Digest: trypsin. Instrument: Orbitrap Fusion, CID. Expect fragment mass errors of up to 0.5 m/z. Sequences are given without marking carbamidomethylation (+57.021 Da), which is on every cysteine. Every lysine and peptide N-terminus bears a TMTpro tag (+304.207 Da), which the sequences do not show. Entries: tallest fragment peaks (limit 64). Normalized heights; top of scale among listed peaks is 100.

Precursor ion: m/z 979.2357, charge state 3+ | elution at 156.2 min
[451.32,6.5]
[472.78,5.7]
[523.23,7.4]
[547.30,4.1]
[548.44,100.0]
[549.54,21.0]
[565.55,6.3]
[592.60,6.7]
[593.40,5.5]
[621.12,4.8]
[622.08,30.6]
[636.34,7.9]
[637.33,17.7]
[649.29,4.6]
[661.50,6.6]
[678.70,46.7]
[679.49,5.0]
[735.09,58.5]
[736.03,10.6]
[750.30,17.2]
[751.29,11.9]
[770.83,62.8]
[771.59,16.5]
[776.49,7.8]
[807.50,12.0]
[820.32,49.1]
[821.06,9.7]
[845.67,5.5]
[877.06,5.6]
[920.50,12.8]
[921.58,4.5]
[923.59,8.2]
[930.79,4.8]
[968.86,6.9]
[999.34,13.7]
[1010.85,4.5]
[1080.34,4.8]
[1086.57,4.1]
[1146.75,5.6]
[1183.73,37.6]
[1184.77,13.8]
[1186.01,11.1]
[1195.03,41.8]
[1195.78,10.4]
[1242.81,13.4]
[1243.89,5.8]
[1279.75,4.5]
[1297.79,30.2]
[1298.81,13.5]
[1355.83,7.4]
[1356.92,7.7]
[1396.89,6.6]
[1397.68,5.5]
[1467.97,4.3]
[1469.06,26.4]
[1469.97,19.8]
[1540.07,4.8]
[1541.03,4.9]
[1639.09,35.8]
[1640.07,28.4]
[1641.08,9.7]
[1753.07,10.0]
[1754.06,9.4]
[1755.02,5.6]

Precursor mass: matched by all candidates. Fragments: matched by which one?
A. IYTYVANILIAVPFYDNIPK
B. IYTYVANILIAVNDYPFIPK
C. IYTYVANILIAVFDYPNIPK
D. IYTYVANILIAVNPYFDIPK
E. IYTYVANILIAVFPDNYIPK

Final answer: D, IYTYVANILIAVNPYFDIPK.

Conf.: almost certain, 99%
Interpreted peaks: 451.32 [y(1) +K], 548.44 [y(2) +P], 661.50 [y(3) +I], 776.49 [y(4) +D], 923.59 [y(5) +F], 1086.57 [y(6) +Y], 1183.73 [y(7) +P], 592.60 [y(7)++], 1297.79 [y(8) +N], 1396.89 [y(9) +V], 1467.97 [y(10) +A], 845.67 [b(4)], 1242.81 [b(8)], 622.08 [b(8)++], 1355.83 [b(9) +L], 678.70 [b(9)++], 1469.06 [b(10) +I], 1540.07 [b(11) +A], 770.83 [b(11)++], 1639.09 [b(12) +V], 820.32 [b(12)++], 1753.07 [b(13) +N], 877.06 [b(13)++], 1195.03 [b(18)++], 1279.75 [y(8)-H2O], 549.54 [y(2) 13C], 1184.77 [y(7) 13C], 1243.89 [b(8) 13C], 1298.81 [y(8) 13C], 1356.92 [b(9) 13C], 1469.97 [b(10) 13C], 1541.03 [b(11) 13C], 1640.07 [b(12) 13C], 1754.06 [b(13) 13C]